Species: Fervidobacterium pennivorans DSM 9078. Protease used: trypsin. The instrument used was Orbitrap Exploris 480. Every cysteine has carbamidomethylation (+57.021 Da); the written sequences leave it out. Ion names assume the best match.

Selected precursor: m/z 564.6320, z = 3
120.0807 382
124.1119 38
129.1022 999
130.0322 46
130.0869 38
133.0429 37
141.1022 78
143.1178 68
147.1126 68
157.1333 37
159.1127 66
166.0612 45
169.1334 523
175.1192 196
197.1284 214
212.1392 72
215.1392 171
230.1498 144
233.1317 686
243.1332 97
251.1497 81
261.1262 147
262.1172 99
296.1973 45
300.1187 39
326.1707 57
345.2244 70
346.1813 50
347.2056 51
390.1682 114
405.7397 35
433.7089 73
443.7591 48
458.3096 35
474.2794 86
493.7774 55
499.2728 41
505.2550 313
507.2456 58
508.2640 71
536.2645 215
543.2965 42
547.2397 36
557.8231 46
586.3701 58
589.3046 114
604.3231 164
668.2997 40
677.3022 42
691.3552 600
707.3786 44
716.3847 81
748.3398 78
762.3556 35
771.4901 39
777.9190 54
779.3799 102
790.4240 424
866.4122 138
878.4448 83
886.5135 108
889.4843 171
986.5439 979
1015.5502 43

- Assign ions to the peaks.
  * 175.1192 = y(1) +R
* 345.2244 = y(3) +AV
* 505.2550 = y(4) +C
* 604.3231 = y(5) +V
* 691.3552 = y(6) +S
* 346.1813 = y(6)²⁺
* 790.4240 = y(7) +V
* 889.4843 = y(8) +V
* 986.5439 = y(9) +P
* 493.7774 = y(9)²⁺
* 557.8231 = y(10)²⁺ +K
* 716.3847 = y(13)²⁺ +EST
* 261.1262 = b(2) +M[Oxidation]I
* 390.1682 = b(3) +E
* 707.3786 = y(13)-H2O²⁺
* 197.1284 = b(2)-CH4SO
* 326.1707 = b(3)-CH4SO
* 233.1317 = a(2)
* 543.2965 = parent-CH4SO³⁺
* 212.1392 = int. TK-H2O
* 215.1392 = int. IE-CO
* 230.1498 = int. TK
* 243.1332 = int. IE
* 296.1973 = int. PVV
* 133.0429 = imm(C(cam))

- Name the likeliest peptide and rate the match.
  M[Oxidation]IESTKPVVSVCAVR (0.99)

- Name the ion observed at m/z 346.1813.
  m/z: 346.1813 | Ion: y(6)²⁺ | Description: the last 6 residues (SVCAVR), charge 2+

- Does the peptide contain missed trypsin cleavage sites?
  None present.

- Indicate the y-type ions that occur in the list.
  y1, y3, y4, y5, y6, y7, y8, y9, y10 and y13.

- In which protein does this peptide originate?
  GTPase (Ferpe_0985, H9UC52), residues 117 to 131.